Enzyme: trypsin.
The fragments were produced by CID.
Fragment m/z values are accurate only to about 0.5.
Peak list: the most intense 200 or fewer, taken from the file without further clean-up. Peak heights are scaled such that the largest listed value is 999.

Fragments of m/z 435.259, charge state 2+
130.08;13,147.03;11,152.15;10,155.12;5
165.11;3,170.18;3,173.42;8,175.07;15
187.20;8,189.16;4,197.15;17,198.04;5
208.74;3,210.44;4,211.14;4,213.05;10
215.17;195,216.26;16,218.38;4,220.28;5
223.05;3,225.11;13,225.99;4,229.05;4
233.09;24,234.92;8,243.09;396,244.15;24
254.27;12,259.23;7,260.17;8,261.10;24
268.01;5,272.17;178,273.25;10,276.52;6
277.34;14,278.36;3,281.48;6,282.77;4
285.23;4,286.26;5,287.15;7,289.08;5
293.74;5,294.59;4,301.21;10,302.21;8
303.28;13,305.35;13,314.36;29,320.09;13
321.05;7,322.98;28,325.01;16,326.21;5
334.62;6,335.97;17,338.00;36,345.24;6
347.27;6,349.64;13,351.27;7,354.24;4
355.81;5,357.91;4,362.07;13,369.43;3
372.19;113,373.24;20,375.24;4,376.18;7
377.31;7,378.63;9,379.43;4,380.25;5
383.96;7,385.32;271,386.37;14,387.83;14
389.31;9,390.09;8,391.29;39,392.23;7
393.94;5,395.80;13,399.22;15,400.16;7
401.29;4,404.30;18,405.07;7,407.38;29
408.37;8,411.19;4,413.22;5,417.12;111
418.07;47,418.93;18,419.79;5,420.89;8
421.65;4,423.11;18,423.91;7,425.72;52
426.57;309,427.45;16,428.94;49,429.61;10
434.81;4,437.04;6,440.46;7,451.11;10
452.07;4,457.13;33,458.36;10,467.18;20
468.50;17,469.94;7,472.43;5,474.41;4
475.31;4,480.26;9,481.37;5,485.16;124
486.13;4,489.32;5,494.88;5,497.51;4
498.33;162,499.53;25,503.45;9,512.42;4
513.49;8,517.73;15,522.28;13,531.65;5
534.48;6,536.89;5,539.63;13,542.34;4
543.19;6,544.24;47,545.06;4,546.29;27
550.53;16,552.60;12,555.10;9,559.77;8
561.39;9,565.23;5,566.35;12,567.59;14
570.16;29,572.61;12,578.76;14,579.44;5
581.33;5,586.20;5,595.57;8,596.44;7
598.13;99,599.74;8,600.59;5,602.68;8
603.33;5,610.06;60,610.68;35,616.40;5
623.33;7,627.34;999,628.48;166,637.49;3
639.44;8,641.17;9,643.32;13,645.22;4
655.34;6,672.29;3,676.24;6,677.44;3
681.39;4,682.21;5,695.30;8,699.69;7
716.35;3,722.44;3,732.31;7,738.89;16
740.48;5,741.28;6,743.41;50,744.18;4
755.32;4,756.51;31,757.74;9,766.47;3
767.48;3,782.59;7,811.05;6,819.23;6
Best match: EIELLPR (98%)
Intensity explained: 60%
Bond coverage: 4 of 6
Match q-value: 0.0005
Measured neutral mass: 868.503 Da
Order not shown by the fragments: E1-I2, P6-R7
Interpreted peaks:
- 627.34: y(5)
- 243.09: b(2)
- 426.57: prec-18^2+
- 385.32: y(3)
- 215.17: a(2)
- 272.17: y(2)
- 628.48: y(5) iso1
- 498.33: y(4)
- 485.16: b(4)
- 372.19: b(3)
- 598.13: b(5)
- 314.36: y(5)^2+
- 499.53: y(4) iso1
- 373.24: b(3) iso1
- 386.37: y(3) iso1
- 486.13: b(4) iso1